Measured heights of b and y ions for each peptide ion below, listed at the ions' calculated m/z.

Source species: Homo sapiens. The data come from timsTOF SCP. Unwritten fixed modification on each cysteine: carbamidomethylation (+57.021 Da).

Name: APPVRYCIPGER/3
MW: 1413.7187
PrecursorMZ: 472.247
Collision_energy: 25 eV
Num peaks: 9
458.236 76 y4
525.761 83 y8 2+
556.289 27 b10 2+
571.320 41 y5
575.295 77 y9 2+
623.822 100 y10 2+
731.350 50 y6
844.413 63 b7
894.414 23 y7

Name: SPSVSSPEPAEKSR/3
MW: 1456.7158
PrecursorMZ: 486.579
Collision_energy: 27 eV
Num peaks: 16
262.151 10 y2
272.124 23 b3
344.193 90 y6 2+
371.193 8 b4
390.246 31 y3
457.241 80 y8 2+
458.225 48 b5
519.289 47 y4
544.273 78 y10 2+
545.257 25 b6
590.326 44 y5
637.323 73 y12 2+
687.378 100 y6
771.352 35 b8
913.474 21 y8
1087.538 23 y10

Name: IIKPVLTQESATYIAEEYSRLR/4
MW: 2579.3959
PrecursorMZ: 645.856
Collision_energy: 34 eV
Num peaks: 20
227.175 40 b2
447.295 72 b8 2+
511.816 85 b9 2+
512.265 24 y8 2+
551.392 27 b5
568.807 8 y9 2+
650.338 100 y10 2+
664.476 90 b6
700.862 40 y11 2+
736.381 38 y12 2+
765.523 33 b7
779.448 36 b14 2+
779.897 51 y13 2+
844.418 42 y14 2+
893.582 29 b8
908.447 45 y15 2+
958.971 77 y16 2+
1015.513 43 y17 2+
1025.541 8 b18 2+
1136.606 19 y9

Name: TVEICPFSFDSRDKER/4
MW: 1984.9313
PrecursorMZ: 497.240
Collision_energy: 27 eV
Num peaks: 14
330.166 98 b3
395.712 92 y6 2+
432.257 67 y3
443.250 78 b4
453.225 69 y7 2+
526.760 58 y8 2+
547.283 46 y4
570.276 100 y9 2+
603.281 48 b5
643.810 87 y10 2+
692.336 77 y11 2+
772.352 63 y12 2+
1081.502 14 b9
1682.784 10 b14

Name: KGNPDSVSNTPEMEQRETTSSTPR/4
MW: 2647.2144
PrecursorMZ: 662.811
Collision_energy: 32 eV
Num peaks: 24
272.172 35 y2
300.143 55 b6 2+
300.167 43 b3
393.193 23 b8 2+
397.219 41 b4
450.215 57 b9 2+
460.251 33 y4
512.246 59 b5
547.283 32 y5
549.265 32 b11 2+
581.794 30 y10 2+
599.278 66 b6
646.315 53 y11 2+
648.331 39 y6
698.347 41 b7
711.836 50 y12 2+
749.379 45 y7
776.357 78 y13 2+
785.379 65 b8
824.883 100 y14 2+
875.407 27 y15 2+
878.421 39 y8
899.422 35 b9
1000.469 21 b10

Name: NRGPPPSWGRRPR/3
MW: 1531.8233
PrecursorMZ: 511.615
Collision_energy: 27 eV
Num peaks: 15
261.643 45 b5 2+
271.151 35 b2
272.172 27 y2
328.173 35 b3
353.685 14 b7 2+
414.241 32 y6 2+
425.226 41 b4
428.273 31 y3
506.283 100 y8 2+
553.286 32 b10 2+
554.810 37 y9 2+
603.336 29 y10 2+
631.847 15 y11 2+
706.363 23 b7
827.475 21 y6

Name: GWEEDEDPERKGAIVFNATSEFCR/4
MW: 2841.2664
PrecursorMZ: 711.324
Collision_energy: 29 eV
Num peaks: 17
244.108 100 b2
349.650 92 y5 2+
373.151 51 b3
400.174 8 y6 2+
482.218 60 y3
502.193 29 b4
611.261 60 y4
698.293 67 y5
746.263 33 b6
750.323 55 b13 2+
799.340 54 y6
806.866 40 b14 2+
856.400 66 b15 2+
870.377 7 y7
929.934 45 b16 2+
986.955 17 b17 2+
1072.998 44 b19 2+

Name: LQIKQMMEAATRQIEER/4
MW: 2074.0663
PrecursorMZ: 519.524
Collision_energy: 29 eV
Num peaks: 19
242.150 99 b2
304.162 55 y2
355.234 45 b3
433.204 22 y3
483.329 48 b4
501.770 84 y8 2+
537.278 34 b9 2+
537.289 88 y9 2+
546.288 37 y4
601.810 90 y10 2+
611.388 100 b5
667.330 52 y11 2+
674.347 40 y5
732.850 92 y12 2+
742.428 52 b6
796.880 49 y13 2+
860.927 37 y14 2+
873.469 35 b7
886.463 60 b15 2+

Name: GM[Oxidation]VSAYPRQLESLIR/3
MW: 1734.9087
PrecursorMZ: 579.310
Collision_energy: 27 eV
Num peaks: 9
288.203 85 y2
391.165 73 b4
401.287 85 y3
556.333 81 y9 2+
637.864 52 y10 2+
673.383 71 y11 2+
716.899 100 y12 2+
730.446 63 y6
766.433 63 y13 2+